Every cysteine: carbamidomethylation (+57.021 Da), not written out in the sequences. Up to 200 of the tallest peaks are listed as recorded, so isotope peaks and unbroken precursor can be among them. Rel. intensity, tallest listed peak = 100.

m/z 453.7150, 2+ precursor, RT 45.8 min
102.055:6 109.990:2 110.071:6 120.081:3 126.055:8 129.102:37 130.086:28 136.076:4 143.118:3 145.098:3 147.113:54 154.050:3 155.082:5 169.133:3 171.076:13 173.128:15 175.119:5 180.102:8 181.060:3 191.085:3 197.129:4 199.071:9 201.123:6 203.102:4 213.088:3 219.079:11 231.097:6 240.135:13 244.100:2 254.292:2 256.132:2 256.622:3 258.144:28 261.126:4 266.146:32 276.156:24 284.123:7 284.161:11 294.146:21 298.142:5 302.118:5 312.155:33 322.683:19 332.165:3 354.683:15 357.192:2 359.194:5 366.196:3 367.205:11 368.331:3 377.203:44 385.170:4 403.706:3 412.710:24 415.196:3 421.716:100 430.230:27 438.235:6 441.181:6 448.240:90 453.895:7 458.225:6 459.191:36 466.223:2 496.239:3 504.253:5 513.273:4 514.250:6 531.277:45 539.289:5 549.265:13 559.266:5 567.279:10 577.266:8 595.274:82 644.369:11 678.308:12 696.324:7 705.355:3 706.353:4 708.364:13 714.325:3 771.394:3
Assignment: (pyro)-QTVM(ox)AETK (possible); alternatively (pyro)-QTVM(ox)ATEK (possible)
The order of two neighbouring residues is in doubt.
Observed mass: 905.415 Da
Fragment ions for the first candidate: 102.055: imm(E) | 129.102: y_1-H2O | 130.086: y_1-NH3 | 147.113: y_1 | 173.128: internal TV-CO | 191.085: internal M(ox)A-CO | 201.123: internal TV | 203.102: internal ET-CO | 213.088: b_2 | 219.079: internal M(ox)A | 231.097: internal ET | 284.161: a_3 | 294.146: b_3-H2O | 298.142: y_5^2 | 312.155: b_3 | 359.194: y_3-H2O | 377.203: y_3 | 421.716: p-CH4SO^2 | 430.230: y_4-H2O | 441.181: b_4-H2O | 448.240: y_4 | 459.191: b_4 | 531.277: y_5-CH4SO | 577.266: y_5-H2O | 595.274: y_5 | 696.324: b_7-CH4SO

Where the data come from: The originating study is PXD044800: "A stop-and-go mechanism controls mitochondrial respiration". The sample was prepared from Saccharomyces cerevisiae. Recorded for this sample: material: mitochondria. The proteins underwent trypsin digestion. The instrument used was Orbitrap Exploris 480.